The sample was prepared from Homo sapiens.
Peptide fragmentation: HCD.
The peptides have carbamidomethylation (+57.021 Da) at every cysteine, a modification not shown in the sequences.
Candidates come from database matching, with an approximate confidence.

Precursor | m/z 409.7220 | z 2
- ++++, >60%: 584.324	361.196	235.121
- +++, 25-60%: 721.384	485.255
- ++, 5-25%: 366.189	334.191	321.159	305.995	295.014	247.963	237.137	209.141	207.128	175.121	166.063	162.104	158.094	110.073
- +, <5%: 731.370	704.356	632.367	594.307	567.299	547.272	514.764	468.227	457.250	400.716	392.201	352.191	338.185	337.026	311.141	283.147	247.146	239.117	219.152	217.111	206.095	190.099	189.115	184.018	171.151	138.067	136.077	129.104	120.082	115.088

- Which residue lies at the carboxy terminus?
  Arginine, written R.

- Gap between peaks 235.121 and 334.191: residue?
  Gap 99.070: valine (V), residue mass 99.068.

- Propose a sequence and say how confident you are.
  1. PHVFYR: 0.99

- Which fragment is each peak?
  110.073,imm H
120.082,imm F
136.077,imm Y
158.094,y1-17
175.121,y1
207.128,a2
209.141,internal HV-28
217.111,b2-18
219.152,internal VF-28
235.121,b2
237.137,internal HV
247.146,internal VF
283.147,internal FY-28
311.141,internal FY
321.159,y2-17
334.191,b3
338.185,y2
361.196,y5^2
400.716,prec-18^2
468.227,y3-17
485.255,y3
547.272,internal HVFY
567.299,y4-17
584.324,y4
704.356,y5-17
721.384,y5

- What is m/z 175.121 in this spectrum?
  You are looking at y1 at m/z 175.121, which corresponds to the last residue (R), charge 1+.